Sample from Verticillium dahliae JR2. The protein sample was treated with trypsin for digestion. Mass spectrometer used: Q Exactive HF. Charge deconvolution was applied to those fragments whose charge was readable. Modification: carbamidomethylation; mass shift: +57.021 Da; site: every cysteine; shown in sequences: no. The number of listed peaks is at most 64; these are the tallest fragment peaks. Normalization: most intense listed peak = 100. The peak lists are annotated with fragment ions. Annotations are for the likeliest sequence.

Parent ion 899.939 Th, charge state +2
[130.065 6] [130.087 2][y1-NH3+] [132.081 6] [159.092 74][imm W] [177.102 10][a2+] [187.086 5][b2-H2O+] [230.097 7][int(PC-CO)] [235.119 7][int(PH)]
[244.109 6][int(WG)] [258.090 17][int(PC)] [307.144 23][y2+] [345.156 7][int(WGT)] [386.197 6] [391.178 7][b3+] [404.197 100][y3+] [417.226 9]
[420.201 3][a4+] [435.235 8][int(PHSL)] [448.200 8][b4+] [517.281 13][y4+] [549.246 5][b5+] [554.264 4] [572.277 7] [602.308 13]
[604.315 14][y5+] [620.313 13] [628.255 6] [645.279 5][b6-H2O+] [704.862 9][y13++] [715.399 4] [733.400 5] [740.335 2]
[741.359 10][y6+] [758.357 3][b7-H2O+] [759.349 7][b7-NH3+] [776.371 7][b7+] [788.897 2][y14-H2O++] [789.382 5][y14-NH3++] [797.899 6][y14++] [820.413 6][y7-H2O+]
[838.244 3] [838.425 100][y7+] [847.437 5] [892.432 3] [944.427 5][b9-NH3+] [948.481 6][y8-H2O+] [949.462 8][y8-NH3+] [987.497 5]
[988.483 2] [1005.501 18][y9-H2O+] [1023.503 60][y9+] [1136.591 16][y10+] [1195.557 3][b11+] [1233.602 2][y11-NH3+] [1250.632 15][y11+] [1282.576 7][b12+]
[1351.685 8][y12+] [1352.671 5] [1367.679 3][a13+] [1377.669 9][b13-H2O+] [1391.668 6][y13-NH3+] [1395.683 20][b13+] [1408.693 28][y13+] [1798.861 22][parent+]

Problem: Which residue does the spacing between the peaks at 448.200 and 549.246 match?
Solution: The peaks are 101.046 apart, matching threonine (T) with residue mass 101.048.

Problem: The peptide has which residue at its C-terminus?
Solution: Lysine, i.e. K.

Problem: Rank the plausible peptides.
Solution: GFWGTNLGQPHSLPCK
P(correct): 99%

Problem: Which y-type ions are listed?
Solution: y2, y3, y4, y5, y6, y7, y9, y10, y11, y12, y13 and y14.

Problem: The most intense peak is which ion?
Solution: At m/z 838.425 the ion is y7+, which denotes the last 7 residues (PHSLPCK), charge 1+.

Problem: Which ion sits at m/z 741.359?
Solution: The peak at m/z 741.359 is the ion y6+, which here means the last 6 residues (HSLPCK), charge 1+.

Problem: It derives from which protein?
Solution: Small ribosomal subunit protein uS5 (BJF96_g712, A0A2J8FMG1), residues 150 to 165.